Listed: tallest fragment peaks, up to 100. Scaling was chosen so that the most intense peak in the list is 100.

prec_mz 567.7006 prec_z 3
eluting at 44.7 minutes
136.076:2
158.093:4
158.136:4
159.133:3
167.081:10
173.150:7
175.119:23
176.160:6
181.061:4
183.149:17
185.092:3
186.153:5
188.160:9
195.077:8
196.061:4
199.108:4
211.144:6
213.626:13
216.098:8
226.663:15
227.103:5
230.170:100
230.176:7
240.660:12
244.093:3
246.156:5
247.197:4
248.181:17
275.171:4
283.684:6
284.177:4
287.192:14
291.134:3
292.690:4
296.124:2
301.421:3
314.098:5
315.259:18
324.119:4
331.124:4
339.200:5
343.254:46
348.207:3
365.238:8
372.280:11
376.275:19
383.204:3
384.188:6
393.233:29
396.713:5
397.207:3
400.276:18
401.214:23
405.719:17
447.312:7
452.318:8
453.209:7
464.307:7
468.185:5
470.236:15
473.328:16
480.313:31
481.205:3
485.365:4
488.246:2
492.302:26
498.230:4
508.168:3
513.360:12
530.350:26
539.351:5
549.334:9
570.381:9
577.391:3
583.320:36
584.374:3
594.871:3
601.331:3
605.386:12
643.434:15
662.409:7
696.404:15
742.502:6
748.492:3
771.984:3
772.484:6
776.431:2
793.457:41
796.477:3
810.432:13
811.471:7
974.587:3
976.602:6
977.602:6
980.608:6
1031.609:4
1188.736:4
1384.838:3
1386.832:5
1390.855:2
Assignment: [TMT6plex]-GLLGPETK[TMT6plex]AK[TMT6plex] 90%
Molecular formula: C69[13C]12H140N15[15N]3O20
Monoisotopic mass: 1700.0805 Da
Matched intensity: 21%
Backbone bonds with an ion: 7 of 9
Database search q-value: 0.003
Source protein: Disks large-associated protein 3 (Dlgap3, Q6PFD5)
Measured neutral mass: 1700.080 Da
Order taken from the database: P5-E6, T7-K8
Interpreted peaks: 376.275 [y1], 447.312 [y2], 1188.736 [y7], 594.871 [y7^2+], 287.192 [b1], 400.276 [b2], 513.360 [b3], 570.381 [b4], 796.477 [b6], 372.280 [a2], 485.365 [a3], 230.170 [cleaved tag]

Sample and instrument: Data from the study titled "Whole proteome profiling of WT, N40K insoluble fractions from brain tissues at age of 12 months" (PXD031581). Organism: Mus musculus. The protease here was trypsin. These are HCD spectra acquired on Q Exactive HF.